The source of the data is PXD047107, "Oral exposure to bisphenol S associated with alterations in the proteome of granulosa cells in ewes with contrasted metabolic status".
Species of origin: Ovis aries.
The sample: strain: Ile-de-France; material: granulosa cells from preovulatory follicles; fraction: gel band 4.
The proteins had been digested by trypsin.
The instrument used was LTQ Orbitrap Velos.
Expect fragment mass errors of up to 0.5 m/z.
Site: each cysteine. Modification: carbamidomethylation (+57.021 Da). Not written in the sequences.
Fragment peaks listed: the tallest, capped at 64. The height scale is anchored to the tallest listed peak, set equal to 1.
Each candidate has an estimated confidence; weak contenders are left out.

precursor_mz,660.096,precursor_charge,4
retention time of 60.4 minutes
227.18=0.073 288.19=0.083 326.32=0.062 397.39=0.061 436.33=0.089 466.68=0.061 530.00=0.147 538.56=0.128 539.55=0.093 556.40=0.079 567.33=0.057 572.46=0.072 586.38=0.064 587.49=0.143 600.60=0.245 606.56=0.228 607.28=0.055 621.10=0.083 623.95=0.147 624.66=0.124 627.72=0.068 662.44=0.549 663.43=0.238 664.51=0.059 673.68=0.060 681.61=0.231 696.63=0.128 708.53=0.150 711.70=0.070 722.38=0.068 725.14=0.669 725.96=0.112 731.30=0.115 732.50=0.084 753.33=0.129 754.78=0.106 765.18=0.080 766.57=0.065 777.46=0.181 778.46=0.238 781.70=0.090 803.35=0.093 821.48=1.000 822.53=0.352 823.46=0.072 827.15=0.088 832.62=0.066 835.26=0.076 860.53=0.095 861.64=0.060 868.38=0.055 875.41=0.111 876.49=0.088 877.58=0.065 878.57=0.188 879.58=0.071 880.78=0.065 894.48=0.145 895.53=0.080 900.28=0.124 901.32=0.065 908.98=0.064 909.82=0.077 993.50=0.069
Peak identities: nothing assigned
Top candidate: not identified